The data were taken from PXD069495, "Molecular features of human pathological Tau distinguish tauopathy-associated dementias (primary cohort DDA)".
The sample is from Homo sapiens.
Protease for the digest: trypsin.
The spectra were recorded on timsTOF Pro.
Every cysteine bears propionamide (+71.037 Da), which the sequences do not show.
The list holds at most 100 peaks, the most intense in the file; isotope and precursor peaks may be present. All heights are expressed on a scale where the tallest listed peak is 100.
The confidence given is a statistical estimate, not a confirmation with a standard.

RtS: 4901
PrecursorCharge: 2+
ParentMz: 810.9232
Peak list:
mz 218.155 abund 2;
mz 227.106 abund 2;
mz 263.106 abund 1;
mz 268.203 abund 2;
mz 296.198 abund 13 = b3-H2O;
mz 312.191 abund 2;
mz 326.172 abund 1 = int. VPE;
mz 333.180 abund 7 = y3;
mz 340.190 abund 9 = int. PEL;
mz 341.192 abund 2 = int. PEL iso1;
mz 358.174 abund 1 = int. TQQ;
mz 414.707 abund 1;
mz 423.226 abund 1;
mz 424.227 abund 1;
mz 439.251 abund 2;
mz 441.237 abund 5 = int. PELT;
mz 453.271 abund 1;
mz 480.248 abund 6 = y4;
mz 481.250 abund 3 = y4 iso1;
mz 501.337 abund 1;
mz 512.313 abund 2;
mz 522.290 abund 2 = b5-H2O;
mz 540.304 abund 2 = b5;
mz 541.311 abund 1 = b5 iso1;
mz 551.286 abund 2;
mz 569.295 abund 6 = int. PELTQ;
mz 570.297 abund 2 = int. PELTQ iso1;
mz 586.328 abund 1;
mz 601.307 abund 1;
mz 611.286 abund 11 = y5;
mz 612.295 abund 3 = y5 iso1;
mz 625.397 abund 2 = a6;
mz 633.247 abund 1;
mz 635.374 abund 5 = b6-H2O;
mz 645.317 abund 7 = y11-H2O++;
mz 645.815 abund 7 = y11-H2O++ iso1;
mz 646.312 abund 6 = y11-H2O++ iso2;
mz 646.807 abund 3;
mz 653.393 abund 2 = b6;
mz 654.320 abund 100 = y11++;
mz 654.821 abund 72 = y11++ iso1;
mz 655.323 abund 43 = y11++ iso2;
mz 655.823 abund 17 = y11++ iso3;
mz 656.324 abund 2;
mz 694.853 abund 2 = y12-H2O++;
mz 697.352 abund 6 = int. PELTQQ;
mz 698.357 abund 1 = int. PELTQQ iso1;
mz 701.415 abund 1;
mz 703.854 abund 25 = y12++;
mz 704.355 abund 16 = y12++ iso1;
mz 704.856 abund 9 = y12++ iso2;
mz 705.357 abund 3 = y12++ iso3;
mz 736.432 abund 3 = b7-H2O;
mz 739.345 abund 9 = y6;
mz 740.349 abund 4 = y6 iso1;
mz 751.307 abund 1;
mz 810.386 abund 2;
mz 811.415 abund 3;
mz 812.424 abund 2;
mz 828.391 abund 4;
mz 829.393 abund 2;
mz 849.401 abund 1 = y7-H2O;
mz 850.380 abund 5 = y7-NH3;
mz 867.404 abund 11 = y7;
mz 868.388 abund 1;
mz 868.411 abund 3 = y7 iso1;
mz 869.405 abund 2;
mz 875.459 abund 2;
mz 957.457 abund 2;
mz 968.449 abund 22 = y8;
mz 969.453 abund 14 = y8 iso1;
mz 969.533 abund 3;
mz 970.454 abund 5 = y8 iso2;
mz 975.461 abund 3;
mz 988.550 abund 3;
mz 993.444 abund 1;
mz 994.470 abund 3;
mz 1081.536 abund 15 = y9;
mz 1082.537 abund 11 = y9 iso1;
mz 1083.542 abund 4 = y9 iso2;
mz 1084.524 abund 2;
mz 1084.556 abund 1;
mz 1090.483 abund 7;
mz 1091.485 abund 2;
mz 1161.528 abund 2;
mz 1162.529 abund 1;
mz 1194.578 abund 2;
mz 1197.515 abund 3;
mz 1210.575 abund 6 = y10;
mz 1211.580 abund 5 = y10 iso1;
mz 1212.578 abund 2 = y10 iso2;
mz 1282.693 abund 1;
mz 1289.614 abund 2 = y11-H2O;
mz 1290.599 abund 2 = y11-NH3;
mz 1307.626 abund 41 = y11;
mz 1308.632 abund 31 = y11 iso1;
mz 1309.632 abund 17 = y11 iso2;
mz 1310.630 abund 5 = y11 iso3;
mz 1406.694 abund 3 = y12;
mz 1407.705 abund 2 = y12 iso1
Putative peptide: LTVPELTQQMFDAK
Est. probability: 99%
Molecular formula: C72H117N17O23S
Calculated monoisotopic mass: 1619.8229 Da
Bonds covered: 10 of 13
Observed mass: 1619.832 Da
Order taken from the database: L1-T2, D12-K14